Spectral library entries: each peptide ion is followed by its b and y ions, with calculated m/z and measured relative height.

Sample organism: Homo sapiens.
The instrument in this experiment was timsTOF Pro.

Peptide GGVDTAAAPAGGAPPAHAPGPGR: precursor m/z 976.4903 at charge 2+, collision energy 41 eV
mz[691.363]=100 "y7+", mz[554.305]=73 "y6+", mz[643.305]=73 "b8+", mz[996.474]=72 "b13+",
mz[811.394]=57 "b10+", mz[1309.676]=49 "y15+", mz[483.267]=43 "y5+", mz[572.267]=28 "b7+"

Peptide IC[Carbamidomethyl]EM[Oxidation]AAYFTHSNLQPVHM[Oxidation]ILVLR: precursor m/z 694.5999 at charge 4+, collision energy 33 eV
mz[274.122]=100 "b2+", mz[613.440]=83 "y5+", mz[449.271]=81 "y7++", mz[547.331]=79 "y9++",
mz[500.355]=66 "y4+", mz[288.203]=62 "y2+", mz[768.440]=54 "y13++", mz[897.534]=54 "y7+",
mz[667.902]=53 "y11++", mz[721.297]=50 "b12++", mz[961.027]=45 "y16++", mz[611.360]=45 "y10++",
mz[1221.714]=44 "y10+", mz[1093.655]=41 "y9+", mz[939.929]=41 "b16++", mz[724.924]=40 "y12++",
mz[760.475]=37 "y6+", mz[841.869]=37 "b14++", mz[836.969]=37 "y14++", mz[692.274]=35 "b6+",
mz[664.276]=34 "b11++", mz[1113.596]=34 "y19++", mz[1042.559]=32 "y17++", mz[403.165]=32 "b3+",
mz[387.271]=29 "y3+", mz[1103.454]=28 "b9+", mz[887.493]=26 "y15++", mz[1078.078]=25 "y18++",
mz[996.602]=18 "y8+", mz[855.338]=8 "b7+", mz[1008.459]=8 "b17++", mz[621.237]=7 "b5+"

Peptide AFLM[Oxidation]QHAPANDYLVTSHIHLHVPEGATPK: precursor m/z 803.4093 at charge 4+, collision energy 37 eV
mz[815.387]=100 "b7+", mz[798.436]=98 "y8+", mz[861.968]=84 "y16++", mz[350.187]=83 "y7++",
mz[1185.637]=79 "y11+", mz[1212.547]=73 "b11+", mz[1375.610]=70 "b12+", mz[607.291]=68 "b5+",
mz[473.272]=64 "y5+", mz[606.777]=59 "b11++", mz[332.197]=56 "b3+", mz[549.263]=56 "b10++",
mz[699.367]=56 "y7+", mz[918.510]=56 "y17++", mz[399.721]=52 "y8++", mz[1256.631]=49 "b22++",
mz[744.350]=46 "b6+", mz[812.434]=44 "y15++", mz[1138.568]=31 "b20++", mz[1000.042]=26 "y18++"

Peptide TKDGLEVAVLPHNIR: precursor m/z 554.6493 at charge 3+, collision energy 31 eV
mz[636.358]=100 "y5+", mz[644.325]=36 "b6+", mz[318.682]=33 "y5++", mz[814.430]=32 "b8+",
mz[372.200]=30 "b7++", mz[539.305]=30 "y4+", mz[375.224]=26 "y6++", mz[743.393]=24 "b7+",
mz[270.156]=23 "y4++", mz[402.246]=23 "y3+", mz[407.719]=23 "b8++", mz[515.282]=22 "b5+",
mz[460.277]=20 "y8++", mz[288.203]=20 "y2+", mz[345.177]=18 "b3+", mz[716.899]=18 "y13++",
mz[402.198]=18 "b4+", mz[749.442]=17 "y6+", mz[457.253]=15 "b9++", mz[848.510]=14 "y7+",
mz[258.145]=14 "b5++", mz[659.385]=14 "y12++", mz[744.414]=13 "b14++", mz[919.547]=12 "y8+",
mz[562.322]=11 "b11++", mz[424.759]=8 "y7++", mz[913.499]=8 "b9+", mz[1018.616]=4 "y9+"

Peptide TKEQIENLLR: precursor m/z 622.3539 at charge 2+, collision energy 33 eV
mz[515.330]=100 "y4+", mz[1014.558]=100 "y8+", mz[757.457]=79 "y6+", mz[230.150]=69 "b2+",
mz[359.193]=52 "b3+", mz[644.373]=47 "y5+", mz[487.251]=43 "b4+", mz[885.515]=34 "y7+",
mz[288.203]=30 "y2+", mz[600.335]=26 "b5+", mz[956.505]=25 "b8+"

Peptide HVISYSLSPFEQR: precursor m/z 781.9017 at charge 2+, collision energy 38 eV
mz[763.373]=100 "y6+", mz[437.251]=94 "b4+", mz[237.135]=74 "b2+", mz[350.219]=70 "b3+",
mz[876.457]=66 "y7+", mz[687.346]=45 "b6+", mz[600.314]=44 "b5+", mz[887.462]=44 "b8+",
mz[963.489]=40 "y8+", mz[1326.669]=40 "y11+", mz[800.430]=32 "b7+", mz[676.341]=30 "y5+",
mz[1213.585]=30 "y10+", mz[1126.553]=28 "y9+", mz[1260.626]=25 "b11+", mz[303.178]=24 "y2+",
mz[1425.737]=22 "y12+"

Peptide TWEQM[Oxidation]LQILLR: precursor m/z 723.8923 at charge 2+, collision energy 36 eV
mz[288.134]=100 "b2+", mz[902.549]=62 "y7+", mz[1030.608]=61 "y8+", mz[642.430]=56 "y5+",
mz[755.514]=49 "y6+", mz[514.371]=43 "y4+", mz[417.177]=39 "b3+", mz[1159.650]=31 "y9+",
mz[288.203]=29 "y2+", mz[933.413]=15 "b7+", mz[545.235]=13 "b4+"